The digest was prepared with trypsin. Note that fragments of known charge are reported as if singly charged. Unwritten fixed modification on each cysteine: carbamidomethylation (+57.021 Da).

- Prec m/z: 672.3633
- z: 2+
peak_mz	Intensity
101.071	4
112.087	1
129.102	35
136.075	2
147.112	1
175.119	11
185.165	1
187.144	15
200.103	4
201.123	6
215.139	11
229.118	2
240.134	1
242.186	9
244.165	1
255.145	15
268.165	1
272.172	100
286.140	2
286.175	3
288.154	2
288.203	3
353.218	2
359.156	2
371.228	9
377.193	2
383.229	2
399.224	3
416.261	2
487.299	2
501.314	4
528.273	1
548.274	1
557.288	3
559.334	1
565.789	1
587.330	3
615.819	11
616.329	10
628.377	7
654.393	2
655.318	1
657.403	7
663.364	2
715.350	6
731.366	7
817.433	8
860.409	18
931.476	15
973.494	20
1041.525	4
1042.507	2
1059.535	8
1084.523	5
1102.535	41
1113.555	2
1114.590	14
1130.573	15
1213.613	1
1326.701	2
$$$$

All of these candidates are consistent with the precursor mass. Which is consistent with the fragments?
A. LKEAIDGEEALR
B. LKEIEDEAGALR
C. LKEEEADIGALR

Which one? B, LKEIEDEAGALR.

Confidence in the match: 0.99
Labelled peaks:
y10: 1102.535
y9: 973.494
y8: 860.409
y1: 175.119
y11^2: 615.819
b2: 242.186
b3: 371.228
y7: 731.366
y10-18: 1084.523
int. AGA: 200.103
y2: 288.203
y5: 487.299
b3-18: 353.218
y4: 416.261
y11-17: 1213.613
R-17 immonium: 112.087